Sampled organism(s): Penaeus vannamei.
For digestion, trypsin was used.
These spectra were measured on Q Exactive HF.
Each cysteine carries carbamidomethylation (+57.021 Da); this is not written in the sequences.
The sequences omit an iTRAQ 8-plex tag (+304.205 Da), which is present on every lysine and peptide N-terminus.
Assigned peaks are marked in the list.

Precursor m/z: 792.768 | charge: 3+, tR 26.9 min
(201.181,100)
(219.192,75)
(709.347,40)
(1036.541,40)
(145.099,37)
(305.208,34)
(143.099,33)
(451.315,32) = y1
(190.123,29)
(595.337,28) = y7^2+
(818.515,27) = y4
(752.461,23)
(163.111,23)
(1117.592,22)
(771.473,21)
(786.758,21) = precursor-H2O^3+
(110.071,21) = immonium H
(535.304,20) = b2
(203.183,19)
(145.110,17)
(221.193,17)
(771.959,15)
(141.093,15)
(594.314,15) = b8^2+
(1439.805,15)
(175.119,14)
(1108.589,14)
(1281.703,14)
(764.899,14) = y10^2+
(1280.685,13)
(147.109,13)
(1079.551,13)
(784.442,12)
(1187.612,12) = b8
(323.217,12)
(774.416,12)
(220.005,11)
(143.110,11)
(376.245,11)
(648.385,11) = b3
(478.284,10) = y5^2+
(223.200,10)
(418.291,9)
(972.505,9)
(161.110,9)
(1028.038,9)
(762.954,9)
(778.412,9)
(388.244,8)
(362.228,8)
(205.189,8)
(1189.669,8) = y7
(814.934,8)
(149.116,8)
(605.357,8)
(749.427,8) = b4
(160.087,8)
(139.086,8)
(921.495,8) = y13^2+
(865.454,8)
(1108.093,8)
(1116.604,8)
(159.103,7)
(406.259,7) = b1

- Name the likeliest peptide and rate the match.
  {"TELTVSHDFSHPNRK": "99%"}